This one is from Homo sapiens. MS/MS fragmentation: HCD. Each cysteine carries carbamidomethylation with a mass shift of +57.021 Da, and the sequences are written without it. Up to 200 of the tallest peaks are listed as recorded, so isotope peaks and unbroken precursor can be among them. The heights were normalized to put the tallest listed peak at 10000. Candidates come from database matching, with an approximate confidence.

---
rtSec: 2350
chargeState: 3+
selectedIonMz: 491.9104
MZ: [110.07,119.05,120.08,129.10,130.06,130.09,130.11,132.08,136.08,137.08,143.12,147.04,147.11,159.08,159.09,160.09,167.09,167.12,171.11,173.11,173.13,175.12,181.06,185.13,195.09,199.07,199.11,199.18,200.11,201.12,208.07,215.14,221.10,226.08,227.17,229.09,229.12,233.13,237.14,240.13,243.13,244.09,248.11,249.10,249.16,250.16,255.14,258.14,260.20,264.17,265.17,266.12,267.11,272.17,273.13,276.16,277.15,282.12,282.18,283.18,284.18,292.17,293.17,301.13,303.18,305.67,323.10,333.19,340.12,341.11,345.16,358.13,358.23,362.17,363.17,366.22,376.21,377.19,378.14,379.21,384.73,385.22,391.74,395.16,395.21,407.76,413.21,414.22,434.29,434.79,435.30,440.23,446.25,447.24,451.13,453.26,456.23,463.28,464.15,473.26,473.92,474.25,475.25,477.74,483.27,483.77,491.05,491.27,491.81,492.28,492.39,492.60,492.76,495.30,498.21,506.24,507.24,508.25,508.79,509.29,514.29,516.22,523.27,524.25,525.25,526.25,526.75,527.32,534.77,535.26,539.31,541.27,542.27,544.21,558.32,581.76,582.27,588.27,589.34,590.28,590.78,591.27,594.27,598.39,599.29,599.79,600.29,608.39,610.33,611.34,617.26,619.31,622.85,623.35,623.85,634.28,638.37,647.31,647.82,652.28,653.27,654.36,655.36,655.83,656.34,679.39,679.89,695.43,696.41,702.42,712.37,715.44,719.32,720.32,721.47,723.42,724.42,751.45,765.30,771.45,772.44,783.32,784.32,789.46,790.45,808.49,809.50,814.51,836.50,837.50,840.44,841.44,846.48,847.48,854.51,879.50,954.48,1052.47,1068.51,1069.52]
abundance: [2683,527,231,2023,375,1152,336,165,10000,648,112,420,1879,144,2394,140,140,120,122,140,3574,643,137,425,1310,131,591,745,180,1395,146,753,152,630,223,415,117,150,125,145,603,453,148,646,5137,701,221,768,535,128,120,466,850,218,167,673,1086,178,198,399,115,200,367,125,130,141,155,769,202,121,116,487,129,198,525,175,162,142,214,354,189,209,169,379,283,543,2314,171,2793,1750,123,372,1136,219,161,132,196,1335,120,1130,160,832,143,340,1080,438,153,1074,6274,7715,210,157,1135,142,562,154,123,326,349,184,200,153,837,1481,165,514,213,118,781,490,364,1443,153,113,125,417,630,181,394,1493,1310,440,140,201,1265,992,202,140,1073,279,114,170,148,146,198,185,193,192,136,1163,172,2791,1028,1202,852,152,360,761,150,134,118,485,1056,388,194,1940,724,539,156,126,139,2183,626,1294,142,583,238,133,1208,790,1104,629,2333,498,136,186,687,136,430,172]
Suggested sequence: YLENNWLQHEK (99%)
Modified residues: none
Theoretical neutral mass: 1472.7048 Da
Share of listed intensity explained: 44%
Backbone bonds with an ion: 10 of 10
Precursor neutral mass: 1472.709 Da
Matched peaks: 147.11 is y(1) | 276.16 is y(2) | 413.21 is y(3) | 541.27 is y(4) | 654.36 is y(5) | 840.44 is y(6) | 954.48 is y(7) | 477.74 is y(7)^2 | 534.77 is y(8)^2 | 599.29 is y(9)^2 | 655.83 is y(10)^2 | 277.15 is b(2) | 634.28 is b(5) | 129.10 is y(1)-18 | 130.09 is y(1)-17 | 258.14 is y(2)-18 | 523.27 is y(4)-18 | 524.25 is y(4)-17 | 526.25 is y(8)-17^2 | 590.28 is y(9)-18^2 | 647.31 is y(10)-17^2 | 617.26 is b(5)-17 | 591.27 is b(9)-17^2 | 249.16 is a(2) | 215.14 is internal-LE-28 | 226.08 is internal-EN-18 | 229.09 is internal-NN | 243.13 is internal-LE | 244.09 is internal-EN | 249.10 is internal-HE-18 | 266.12 is internal-QH | 267.11 is internal-HE | 273.13 is internal-NW-28 | 301.13 is internal-NW | 340.12 is internal-ENN-18 | 358.13 is internal-ENN | 414.22 is internal-NWL | 508.25 is internal-LQHE | 542.27 is internal-NWLQ | 544.21 is internal-ENNW | 110.07 is imm H | 136.08 is imm Y | 159.09 is imm W | 130.11 is y(1)-18+i | 137.08 is imm Y+i | 160.09 is imm W+i | 250.16 is a(2)+i | 525.25 is y(4)-17+i | 526.75 is y(8)-17^2+i | 535.26 is y(8)^2+i | 590.78 is y(9)-18^2+i | 599.79 is y(9)^2+i | 600.29 is y(9)^2+2i | 647.82 is y(10)-17^2+i | 655.36 is y(5)+i | 656.34 is y(10)^2+i | 841.44 is y(6)+i